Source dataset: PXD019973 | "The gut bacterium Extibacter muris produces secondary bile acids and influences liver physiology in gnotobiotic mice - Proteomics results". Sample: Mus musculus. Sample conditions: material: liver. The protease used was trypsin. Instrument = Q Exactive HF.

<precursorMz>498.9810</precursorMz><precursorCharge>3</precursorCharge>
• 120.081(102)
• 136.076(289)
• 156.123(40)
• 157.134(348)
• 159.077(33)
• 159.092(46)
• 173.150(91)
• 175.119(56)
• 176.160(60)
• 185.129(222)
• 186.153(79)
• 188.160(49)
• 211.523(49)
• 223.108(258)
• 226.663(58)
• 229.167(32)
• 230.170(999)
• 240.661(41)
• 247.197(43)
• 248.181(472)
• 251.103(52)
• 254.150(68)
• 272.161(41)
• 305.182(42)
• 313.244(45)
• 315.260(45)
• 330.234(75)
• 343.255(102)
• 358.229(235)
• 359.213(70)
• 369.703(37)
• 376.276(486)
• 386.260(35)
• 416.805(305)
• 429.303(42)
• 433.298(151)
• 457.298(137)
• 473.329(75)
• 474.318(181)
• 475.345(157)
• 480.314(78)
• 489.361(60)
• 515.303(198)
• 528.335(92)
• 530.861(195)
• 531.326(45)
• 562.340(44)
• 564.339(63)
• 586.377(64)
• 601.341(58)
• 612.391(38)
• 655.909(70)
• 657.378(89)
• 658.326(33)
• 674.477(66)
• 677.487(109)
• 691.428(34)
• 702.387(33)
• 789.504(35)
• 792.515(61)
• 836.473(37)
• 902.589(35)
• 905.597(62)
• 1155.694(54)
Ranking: {"LASYLDK(tmt)VK(tmt)": "confident, 99%"}
Formula: C64[13C]8H121N13[15N]2O18
Monoisotopic mass: 1493.9223 Da
Intensity explained: 47%
Cleavages seen: 8 of 8
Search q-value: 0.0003
Taxon: Mus musculus
Precursor neutral mass: 1493.921 Da
Marked peaks: 230.170 is intact tag, 376.276 is y1, 157.134 is a2, 416.805 is y3^2, 136.076 is Imm-Y, 185.129 is b2, 530.861 is y5^2, 474.318 is y4^2, 475.345 is y2, 655.909 is y7^2, 254.150 is b3-H2O, 586.377 is internal LDK(tmt), 272.161 is b3, 612.391 is y6^2, 691.428 is y8^2